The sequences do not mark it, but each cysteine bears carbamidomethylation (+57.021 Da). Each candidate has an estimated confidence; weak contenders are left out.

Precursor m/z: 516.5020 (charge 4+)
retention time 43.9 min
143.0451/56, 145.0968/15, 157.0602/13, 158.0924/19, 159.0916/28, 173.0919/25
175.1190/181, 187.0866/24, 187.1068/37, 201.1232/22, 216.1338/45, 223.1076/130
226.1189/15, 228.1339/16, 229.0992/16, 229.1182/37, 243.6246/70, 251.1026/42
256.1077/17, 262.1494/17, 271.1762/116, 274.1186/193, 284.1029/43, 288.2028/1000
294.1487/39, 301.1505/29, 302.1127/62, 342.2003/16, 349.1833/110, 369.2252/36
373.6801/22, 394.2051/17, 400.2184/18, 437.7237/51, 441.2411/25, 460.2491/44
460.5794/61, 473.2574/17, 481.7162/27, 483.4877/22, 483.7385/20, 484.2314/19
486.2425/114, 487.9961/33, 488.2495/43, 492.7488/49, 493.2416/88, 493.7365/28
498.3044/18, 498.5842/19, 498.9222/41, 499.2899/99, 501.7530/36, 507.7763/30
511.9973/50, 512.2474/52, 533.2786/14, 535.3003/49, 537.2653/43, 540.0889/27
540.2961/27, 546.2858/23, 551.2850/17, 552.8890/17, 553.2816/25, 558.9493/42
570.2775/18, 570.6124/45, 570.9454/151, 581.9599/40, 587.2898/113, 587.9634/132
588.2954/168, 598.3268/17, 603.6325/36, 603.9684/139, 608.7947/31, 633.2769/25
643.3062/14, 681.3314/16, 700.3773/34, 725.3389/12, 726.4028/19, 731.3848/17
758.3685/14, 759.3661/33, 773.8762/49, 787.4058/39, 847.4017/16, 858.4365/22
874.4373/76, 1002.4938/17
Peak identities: y1 = 175.1190 | y2 = 262.1494 | y3 = 349.1833 | y4 = 486.2425 | y4++ = 243.6246 | y5 = 587.2898 | y5++ = 294.1487 | y6 = 700.3773 | y7 = 787.4058 | y7++ = 394.2051 | y8 = 874.4373 | y8++ = 437.7237 | y9 = 1002.4938 | y9++ = 501.7530 | y10++ = 551.2850 | y11++ = 608.7947 | y14++ = 773.8762 | y15+++ = 558.9493 | y16+++ = 587.9634 | b2 = 302.1127 | b7 = 847.4017 | b8++ = 481.7162 | y1-NH3 = 158.0924 | y9-H2O++ = 492.7488 | y9-NH3++ = 493.2416 | b2-H2O = 284.1029 | a2 = 274.1186 | p-H2O++++ = 511.9973 | p-NH3++++ = 512.2474 | imm W = 159.0916 | y16+++ iso1 = 588.2954
Best match: DWSKSDKDVQSSLTHSSR
How sure: 0.99
Modifications: none | Calculated mass: 2061.9716 Da | Mass error: +3.5 ppm | Intensity explained: 39% | Bonds covered: 14 of 17 | Protein: NK-tumor recognition protein (NKTR, P30414) | Residues: 499-516 | Taxon: Homo sapiens | Observed mass: 2061.979 Da | Order taken from the database: D1-W2, S5-K7

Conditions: Material from Homo sapiens was analysed. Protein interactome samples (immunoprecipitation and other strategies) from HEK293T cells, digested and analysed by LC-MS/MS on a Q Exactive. The sample: strain: HEK293T; material: cells. The peptides come from proteins digested with trypsin. Note that fragmentation was by HCD.